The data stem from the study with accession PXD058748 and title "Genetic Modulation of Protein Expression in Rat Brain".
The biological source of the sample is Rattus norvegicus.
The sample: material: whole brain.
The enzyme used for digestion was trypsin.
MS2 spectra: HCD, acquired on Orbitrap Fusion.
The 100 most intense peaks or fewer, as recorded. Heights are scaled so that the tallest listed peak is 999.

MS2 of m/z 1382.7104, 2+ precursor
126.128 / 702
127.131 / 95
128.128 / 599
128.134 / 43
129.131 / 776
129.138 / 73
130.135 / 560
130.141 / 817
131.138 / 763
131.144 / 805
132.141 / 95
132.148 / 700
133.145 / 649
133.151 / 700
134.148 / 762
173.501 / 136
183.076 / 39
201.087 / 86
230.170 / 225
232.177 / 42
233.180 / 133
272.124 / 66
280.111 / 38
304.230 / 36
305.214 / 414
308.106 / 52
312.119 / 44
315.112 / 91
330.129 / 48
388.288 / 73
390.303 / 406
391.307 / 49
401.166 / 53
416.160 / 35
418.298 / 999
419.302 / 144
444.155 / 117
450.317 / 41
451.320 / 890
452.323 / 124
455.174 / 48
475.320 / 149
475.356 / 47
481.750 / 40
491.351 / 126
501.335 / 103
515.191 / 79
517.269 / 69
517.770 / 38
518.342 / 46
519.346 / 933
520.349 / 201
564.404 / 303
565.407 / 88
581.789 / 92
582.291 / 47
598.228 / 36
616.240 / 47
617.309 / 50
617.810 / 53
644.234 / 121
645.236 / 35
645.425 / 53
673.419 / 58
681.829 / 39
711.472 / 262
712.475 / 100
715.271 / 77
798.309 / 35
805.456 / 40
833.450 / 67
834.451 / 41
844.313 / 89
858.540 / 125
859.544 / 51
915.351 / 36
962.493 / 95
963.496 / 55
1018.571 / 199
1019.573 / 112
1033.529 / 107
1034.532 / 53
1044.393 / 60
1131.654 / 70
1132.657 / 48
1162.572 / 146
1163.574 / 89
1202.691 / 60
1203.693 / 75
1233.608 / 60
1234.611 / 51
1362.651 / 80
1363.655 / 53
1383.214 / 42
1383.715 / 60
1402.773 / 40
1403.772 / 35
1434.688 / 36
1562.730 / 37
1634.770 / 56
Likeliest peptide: [+304.2071]-LTPGC[+57.0215]EAEAEAEAIC[+57.0215]FFIK[+304.2071]
Estimated probability: 99%
Elemental formula: C111[13C]14H196N24[15N]4O37S2
Bond coverage: 16 of 18
Protein: Fatty acid synthase (Fasn, P12785)
Protein positions: 2349-2367
Species: Rattus norvegicus
Marked peaks:
| m/z | ion |
|---|---|
| 126.128 | reporter |
| 127.131 | reporter |
| 128.128 | reporter |
| 128.134 | reporter |
| 129.131 | reporter |
| 129.138 | reporter |
| 130.135 | reporter |
| 130.141 | reporter |
| 131.138 | reporter |
| 131.144 | reporter |
| 132.141 | reporter |
| 132.148 | reporter |
| 133.145 | reporter |
| 133.151 | reporter |
| 134.148 | reporter |
| 183.076 | int. EA-18 |
| 201.087 | int. EA |
| 272.124 | int. AEA |
| 280.111 | int. C[+57.0215]F-28 |
| 305.214 | cleaved tag |
| 308.106 | int. C[+57.0215]F |
| 312.119 | int. EAE-18 |
| 315.112 | int. PGC[+57.0215] |
| 330.129 | int. EAE |
| 390.303 | a1 |
| 391.307 | a1 isotope |
| 401.166 | int. EAEA |
| 416.160 | int. TPGC[+57.0215] |
| 418.298 | b1 |
| 419.302 | b1 isotope |
| 444.155 | int. PGC[+57.0215]E |
| 451.320 | y1 |
| 452.323 | y1 isotope |
| 455.174 | int. C[+57.0215]FF |
| 491.351 | a2 |
| 501.335 | b2-18 |
| 515.191 | int. PGC[+57.0215]EA |
| 519.346 | b2 |
| 520.349 | b2 isotope |
| 564.404 | y2 |
| 565.407 | y2 isotope |
| 644.234 | int. PGC[+57.0215]EAE |
| 645.236 | int. PGC[+57.0215]EAE isotope |
| 645.425 | a4 |
| 673.419 | b4 |
| 711.472 | y3 |
| 712.475 | y3 isotope |
| 805.456 | a5 |
| 833.450 | b5 |
| 834.451 | b5 isotope |
| 858.540 | y4 |
| 859.544 | y4 isotope |
| 962.493 | b6 |
| 963.496 | b6 isotope |
| 1018.571 | y5 |
| 1019.573 | y5 isotope |
| 1033.529 | b7 |
| 1034.532 | b7 isotope |
| 1131.654 | y6 |
| 1132.657 | y6 isotope |
| 1162.572 | b8 |
| 1163.574 | b8 isotope |
| 1202.691 | y7 |
| 1203.693 | y7 isotope |
| 1233.608 | b9 |
| 1234.611 | b9 isotope |
| 1362.651 | b10 |
| 1363.655 | b10 isotope |
| 1402.773 | y9 |
| 1403.772 | y9 isotope |
| 1562.730 | b12 |